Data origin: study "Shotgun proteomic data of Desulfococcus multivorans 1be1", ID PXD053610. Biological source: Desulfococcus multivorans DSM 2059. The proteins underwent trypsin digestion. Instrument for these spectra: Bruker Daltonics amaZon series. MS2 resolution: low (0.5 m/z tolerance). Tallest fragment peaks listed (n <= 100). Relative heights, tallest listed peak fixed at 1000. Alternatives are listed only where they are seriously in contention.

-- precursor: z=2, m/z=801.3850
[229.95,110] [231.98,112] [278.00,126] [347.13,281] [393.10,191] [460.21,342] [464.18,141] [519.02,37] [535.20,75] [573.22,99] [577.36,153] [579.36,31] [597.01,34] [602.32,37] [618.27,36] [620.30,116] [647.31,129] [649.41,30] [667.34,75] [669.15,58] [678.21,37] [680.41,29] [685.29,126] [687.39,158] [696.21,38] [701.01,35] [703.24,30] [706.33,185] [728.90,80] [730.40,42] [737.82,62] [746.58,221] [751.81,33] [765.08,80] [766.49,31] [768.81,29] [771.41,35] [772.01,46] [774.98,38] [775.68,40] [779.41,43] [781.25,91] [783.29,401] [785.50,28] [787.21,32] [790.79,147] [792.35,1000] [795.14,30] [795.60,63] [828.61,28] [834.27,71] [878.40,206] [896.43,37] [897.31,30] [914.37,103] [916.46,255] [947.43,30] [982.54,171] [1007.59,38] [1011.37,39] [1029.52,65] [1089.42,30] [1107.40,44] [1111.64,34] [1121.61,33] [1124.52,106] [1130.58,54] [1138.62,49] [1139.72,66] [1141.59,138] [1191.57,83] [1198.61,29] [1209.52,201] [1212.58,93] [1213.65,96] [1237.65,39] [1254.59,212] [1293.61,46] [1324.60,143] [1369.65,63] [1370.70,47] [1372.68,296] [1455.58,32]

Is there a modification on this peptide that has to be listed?
Yes, the following: carbamidomethylation on C3.

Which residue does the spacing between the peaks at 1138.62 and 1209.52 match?
The two peaks differ by 70.90; this matches alanine (A), residue mass 71.04.

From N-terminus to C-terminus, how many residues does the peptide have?
It has 13 residues.

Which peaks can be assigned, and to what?
278.00 (y2+); 393.10 (y3+); 464.18 (y4+); 577.36 (y5+); 706.33 (y6+); 982.54 (y8+); 1111.64 (y9+); 1212.58 (y10+); 1372.68 (y11+); 229.95 (b2+); 620.30 (b5+); 783.29 (b6+); 896.43 (b7+); 1138.62 (b9+); 1209.52 (b10+); 1324.60 (b11+); 1455.58 (b12+); 602.32 (b5-H2O+); 878.40 (b7-H2O+); 1121.61 (b9-NH3+); 1191.57 (b10-H2O+); 792.35 (precursor-H2O++)

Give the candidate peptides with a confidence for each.
TQC[+57.0215]TEYLELADMK [0.99]

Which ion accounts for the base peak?
m/z: 792.35 | Ion: precursor-H2O++ | Description: the whole peptide after loss of water

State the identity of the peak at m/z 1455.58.
The ion at m/z 1455.58 is b12+, corresponding to the first 12 residues (TQCTEYLELADM), charge 1+.